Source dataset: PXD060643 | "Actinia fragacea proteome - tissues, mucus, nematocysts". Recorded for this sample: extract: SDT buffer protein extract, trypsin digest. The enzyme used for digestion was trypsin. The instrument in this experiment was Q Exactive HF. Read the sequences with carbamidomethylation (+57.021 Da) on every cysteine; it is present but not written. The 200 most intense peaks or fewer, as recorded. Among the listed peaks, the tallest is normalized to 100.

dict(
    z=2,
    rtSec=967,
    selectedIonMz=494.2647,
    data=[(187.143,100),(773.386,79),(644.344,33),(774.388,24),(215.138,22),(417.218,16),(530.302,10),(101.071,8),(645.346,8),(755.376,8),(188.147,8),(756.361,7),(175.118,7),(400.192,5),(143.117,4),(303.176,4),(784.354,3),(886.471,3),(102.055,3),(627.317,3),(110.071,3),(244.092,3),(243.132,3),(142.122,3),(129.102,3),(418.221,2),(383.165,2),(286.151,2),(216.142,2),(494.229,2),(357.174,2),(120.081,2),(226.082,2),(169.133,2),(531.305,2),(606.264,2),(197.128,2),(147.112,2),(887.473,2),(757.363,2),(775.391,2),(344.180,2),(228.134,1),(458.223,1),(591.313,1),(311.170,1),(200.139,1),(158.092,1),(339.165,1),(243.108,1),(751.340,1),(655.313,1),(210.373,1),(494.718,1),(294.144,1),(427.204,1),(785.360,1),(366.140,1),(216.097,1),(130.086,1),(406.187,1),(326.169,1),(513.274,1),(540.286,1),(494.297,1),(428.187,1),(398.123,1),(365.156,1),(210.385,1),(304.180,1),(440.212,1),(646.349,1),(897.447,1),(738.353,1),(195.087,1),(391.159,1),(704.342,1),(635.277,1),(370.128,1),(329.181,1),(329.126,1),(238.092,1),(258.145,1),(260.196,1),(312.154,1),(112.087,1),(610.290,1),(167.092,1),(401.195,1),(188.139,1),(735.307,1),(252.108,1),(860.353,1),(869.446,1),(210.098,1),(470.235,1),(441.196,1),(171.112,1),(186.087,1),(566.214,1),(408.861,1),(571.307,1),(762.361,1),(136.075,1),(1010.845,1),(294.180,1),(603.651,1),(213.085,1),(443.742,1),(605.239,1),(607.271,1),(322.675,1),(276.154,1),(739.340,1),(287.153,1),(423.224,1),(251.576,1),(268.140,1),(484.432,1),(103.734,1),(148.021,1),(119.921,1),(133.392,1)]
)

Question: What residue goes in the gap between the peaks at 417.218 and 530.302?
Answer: Observed difference: 113.084. Matching residue: leucine or isoleucine (L/I). Residue mass: 113.084.

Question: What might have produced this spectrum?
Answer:
- TLENINQR: 99%

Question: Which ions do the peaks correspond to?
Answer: {"187.14": "a2", "773.39": "y6", "644.34": "y5", "774.39": "y6 M+1", "215.14": "b2", "417.22": "y3", "530.30": "y4", "101.07": "Imm-Q", "645.35": "y5 M+1", "755.38": "y6-H2O", "188.15": "a2 M+1", "756.36": "y6-NH3", "175.12": "y1", "400.19": "y3-NH3", "303.18": "y2", "886.47": "y7", "102.06": "Imm-E", "627.32": "y5-NH3", "244.09": "internal EN", "243.13": "internal LE", "418.22": "y3 M+1", "286.15": "y2-NH3", "216.14": "b2 M+1", "357.17": "internal LEN", "226.08": "internal EN-H2O", "531.31": "y4 M+1", "197.13": "b2-H2O", "887.47": "y7 M+1", "757.36": "y6-NH3 M+1", "775.39": "y6 M+2", "344.18": "b3", "228.13": "internal NI", "458.22": "b4", "200.14": "internal NI-CO", "158.09": "y1-NH3", "339.17": "internal LEN-H2O", "243.11": "internal NQ", "216.10": "internal EN-CO", "326.17": "b3-H2O", "513.27": "y4-NH3", "304.18": "y2 M+1", "440.21": "b4-H2O", "646.35": "y5 M+2", "112.09": "Imm-R-NH3", "401.20": "y3-NH3 M+1", "869.45": "y7-NH3", "470.24": "internal NINQ", "441.20": "b4-NH3", "571.31": "b5", "443.74": "y7++", "322.68": "y5++", "287.15": "y2-NH3 M+1"}

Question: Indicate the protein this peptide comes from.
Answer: Tetraspanin (LOC116293847, A0A6P8HND0, Actinia tenebrosa), residues 186 to 193.

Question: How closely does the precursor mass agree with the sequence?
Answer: A theoretical m/z of 494.2645 puts the error at +0.3 ppm.

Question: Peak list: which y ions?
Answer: y1, y2, y3, y4, y5, y6 and y7.